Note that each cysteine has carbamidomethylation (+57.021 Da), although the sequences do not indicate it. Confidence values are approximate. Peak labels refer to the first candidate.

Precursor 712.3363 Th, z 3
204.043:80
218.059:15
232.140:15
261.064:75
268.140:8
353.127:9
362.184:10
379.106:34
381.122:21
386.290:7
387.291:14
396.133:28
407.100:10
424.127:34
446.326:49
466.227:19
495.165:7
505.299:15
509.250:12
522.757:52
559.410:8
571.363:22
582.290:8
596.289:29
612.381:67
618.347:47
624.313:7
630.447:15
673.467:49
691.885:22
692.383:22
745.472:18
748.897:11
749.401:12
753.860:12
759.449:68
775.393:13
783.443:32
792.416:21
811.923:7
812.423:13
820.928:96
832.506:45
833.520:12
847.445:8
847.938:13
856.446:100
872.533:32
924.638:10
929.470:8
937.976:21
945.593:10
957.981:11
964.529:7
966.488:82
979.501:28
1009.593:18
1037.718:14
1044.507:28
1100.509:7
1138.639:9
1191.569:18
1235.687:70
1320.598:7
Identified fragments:
- y2 +GR, 232.140
- y6, 612.381
- y7 +F, 759.449
- y8 +I, 872.533
- y9 +H, 1009.593
- y9^2+, 505.299
- y10 +E, 1138.639
- y11 +P, 1235.687
- y11^2+, 618.347
- y12^2+ +F, 691.885
- y13^2+ +N, 748.897
- y14^2+ +S, 792.416
- y15^2+ +G, 820.928
- y16^2+ +A, 856.446
- y17^2+ +Y, 937.976
- y18^2+ +G, 966.488
- b1 +(+43.01)-C, 204.043
- b2 +G, 261.064
- b3 +Y, 424.127
- b4 +A, 495.165
- y15-H2O^2+, 811.923
- y15-NH3^2+, 812.423
- y16-H2O^2+, 847.445
- y16-NH3^2+, 847.938
- y17-NH3^2+, 929.470
- y18-NH3^2+, 957.981
- a3, 396.133
- int(PEHIF), 624.313
- y12^2+ isotope, 692.383
- y13^2+ isotope, 749.401
Match: (+43.01)-CGYAGSNFPEHIFPALVGR
Estimated confidence: 90%
Elemental formula: C96H139N27O27S; Theoretical neutral mass: 2134.0054 Da; Mass error: -8.6 ppm; Protein: Actin-related protein 2 (ACTR2, P61160); Protein positions: 20-38; Protein's organism: Homo sapiens; Neutral mass: 2133.987 Da

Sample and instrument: Organism(s): Homo sapiens. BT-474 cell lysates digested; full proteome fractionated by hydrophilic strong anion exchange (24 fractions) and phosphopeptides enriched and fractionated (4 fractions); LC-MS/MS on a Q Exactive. Experimental condition: strain: BT-474; material: cultured breast cancer cells; extract: full proteome, hydrophilic strong anion exchange fractionation; fraction: 9. Proteins were cut into peptides with trypsin. The experiment used HCD for fragmentation.